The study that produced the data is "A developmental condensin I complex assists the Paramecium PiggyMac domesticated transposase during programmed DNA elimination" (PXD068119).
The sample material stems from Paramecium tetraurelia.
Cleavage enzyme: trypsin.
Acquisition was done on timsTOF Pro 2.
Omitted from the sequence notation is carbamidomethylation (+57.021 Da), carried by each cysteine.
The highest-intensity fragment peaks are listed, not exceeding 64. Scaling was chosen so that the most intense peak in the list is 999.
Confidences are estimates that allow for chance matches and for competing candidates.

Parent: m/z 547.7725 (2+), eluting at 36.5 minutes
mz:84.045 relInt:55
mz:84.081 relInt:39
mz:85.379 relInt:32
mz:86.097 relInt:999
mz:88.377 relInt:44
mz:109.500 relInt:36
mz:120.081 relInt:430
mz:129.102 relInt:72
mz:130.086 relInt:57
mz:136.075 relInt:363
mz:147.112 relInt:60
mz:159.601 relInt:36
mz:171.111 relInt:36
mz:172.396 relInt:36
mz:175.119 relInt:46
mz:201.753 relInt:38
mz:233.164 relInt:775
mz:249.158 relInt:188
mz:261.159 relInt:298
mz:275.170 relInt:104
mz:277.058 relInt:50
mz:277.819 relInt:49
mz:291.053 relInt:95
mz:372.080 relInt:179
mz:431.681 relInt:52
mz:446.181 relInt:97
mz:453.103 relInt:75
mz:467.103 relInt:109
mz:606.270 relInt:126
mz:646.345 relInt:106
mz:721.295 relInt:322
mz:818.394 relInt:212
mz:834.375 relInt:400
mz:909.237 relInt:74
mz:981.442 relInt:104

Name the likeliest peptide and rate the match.
1. IFLDESDQK: confident

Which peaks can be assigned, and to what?
imm. E-H2O 84.045, imm. K-NH3 84.081, imm. L/I 86.097, imm. F 120.081, y1-H2O 129.102, y1-NH3 130.086, y1 147.112, a2 233.164, b2 261.159, y2 275.170, y5 606.270, y6 721.295, y7 834.375, y8 981.442

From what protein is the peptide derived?
40S ribosomal protein S7 (GSPATT00007405001, A0CGP8), residues 214 to 222; it is shared, with other genes numbering 3.

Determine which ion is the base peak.
The identity of the m/z 86.097 peak is imm. L/I: the immonium ion of leucine or isoleucine.

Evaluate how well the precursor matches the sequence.
Calculation gives m/z 547.7719, hence an error of +1.2 ppm.